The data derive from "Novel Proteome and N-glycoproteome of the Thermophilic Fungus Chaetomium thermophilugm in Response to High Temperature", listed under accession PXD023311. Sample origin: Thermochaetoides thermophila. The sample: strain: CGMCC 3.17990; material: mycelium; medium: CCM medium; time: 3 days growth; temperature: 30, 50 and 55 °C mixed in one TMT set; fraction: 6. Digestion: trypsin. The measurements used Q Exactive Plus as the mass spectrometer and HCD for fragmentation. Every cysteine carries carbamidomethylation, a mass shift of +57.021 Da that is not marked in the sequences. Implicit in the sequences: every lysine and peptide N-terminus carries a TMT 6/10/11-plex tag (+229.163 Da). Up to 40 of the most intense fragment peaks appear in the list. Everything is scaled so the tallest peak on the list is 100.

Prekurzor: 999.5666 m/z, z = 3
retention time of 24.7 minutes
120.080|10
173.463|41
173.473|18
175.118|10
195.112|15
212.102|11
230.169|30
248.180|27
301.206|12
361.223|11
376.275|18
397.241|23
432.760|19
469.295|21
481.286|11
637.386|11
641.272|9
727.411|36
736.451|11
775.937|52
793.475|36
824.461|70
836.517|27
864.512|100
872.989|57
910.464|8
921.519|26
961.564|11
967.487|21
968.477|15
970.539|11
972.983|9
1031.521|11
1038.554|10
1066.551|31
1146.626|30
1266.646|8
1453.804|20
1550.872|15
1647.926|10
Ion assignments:
* 864.51 = b8+
* 824.46 = y8+
* 872.99 = y18++
* 775.94 = y16++
* 793.48 = b7+
* 727.41 = y7+
* 1146.63 = y12+
* 230.17 = cleaved tag
* 836.52 = a8+
* 921.52 = y9+
* 469.30 = b3+
* 1453.80 = y15+
* 1550.87 = y16+
* 195.11 = internal PP
* 301.21 = b1+
* 961.56 = b9+
* 637.39 = b5+
* 736.45 = b6+
* 1647.93 = y17+
* 175.12 = y1+
ID: APAPAVGAPPPPPPPPPIPAGPPPIPSSAR
Estimated confidence: 0.99
Modified residues: only the fixed ones
Theoretical neutral mass: 2995.6850 Da
Bonds covered: 16 of 29
Protein: Putative myosin I binding protein (CTHT_0037770, G0S869)
Position in protein: 653-682
Neutral mass: 2995.678 Da
Order taken from the database: P2-A3, P4-A5, P16-I18, P19-G21, P24-A29